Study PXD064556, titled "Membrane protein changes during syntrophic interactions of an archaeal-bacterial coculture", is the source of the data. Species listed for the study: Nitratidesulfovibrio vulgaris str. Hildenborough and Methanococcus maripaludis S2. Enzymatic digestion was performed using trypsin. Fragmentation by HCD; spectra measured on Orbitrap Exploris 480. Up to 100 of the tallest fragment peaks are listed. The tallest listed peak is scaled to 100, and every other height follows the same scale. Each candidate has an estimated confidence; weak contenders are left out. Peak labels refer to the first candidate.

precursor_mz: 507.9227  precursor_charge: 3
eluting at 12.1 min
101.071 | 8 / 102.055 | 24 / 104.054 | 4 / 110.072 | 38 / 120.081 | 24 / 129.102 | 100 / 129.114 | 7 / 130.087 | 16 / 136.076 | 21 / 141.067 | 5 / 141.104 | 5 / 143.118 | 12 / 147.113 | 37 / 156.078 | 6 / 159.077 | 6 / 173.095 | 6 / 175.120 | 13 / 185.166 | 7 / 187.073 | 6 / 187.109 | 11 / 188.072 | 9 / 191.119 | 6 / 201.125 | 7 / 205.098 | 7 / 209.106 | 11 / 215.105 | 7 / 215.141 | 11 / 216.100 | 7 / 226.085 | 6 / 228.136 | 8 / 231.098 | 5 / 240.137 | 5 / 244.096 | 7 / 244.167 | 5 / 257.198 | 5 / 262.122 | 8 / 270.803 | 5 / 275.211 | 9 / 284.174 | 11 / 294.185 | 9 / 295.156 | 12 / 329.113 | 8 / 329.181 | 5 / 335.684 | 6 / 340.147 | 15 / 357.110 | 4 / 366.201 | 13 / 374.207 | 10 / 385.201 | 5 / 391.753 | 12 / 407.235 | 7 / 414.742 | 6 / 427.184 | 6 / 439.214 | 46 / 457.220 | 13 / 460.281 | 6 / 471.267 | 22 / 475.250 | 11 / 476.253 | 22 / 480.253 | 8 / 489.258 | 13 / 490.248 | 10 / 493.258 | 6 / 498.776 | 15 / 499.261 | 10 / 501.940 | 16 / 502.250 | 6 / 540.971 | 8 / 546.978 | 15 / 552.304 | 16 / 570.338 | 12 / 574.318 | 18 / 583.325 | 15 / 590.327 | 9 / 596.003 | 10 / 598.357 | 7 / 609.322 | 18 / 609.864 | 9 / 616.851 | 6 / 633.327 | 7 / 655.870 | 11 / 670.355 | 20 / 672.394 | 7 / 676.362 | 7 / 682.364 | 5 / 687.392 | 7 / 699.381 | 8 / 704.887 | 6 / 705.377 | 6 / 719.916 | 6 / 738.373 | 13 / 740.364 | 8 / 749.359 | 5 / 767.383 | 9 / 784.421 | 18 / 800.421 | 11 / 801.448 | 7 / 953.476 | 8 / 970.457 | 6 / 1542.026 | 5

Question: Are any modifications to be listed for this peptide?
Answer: No, none to report.

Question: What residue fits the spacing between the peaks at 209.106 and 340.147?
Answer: Between the peaks lies a gap of 131.041, matching methionine (M), for which the residue mass is 131.040.

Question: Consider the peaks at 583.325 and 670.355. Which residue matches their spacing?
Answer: Gap: 87.030 | Match: serine (S) | Residue mass: 87.032

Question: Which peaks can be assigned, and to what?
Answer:
mz,ion
147.113,y1 +K
284.174,y2 +H
583.325,y5 +GEI
670.355,y6 +S
335.684,y6^2+
457.220,y8^2+ +EN
970.457,y9 +G
209.106,b2 +HA
340.147,b3 +M
439.214,b4 +V
552.304,b5 +L
609.322,b6 +G
738.373,b7 +E
129.102,y1-18
130.087,y1-17
767.383,y7-17
502.250,precursor-17^3+
102.055,immonium E
104.054,immonium M
110.072,immonium H

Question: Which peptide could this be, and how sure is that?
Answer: HAMVLGENSGEIHK
Match probability: 99%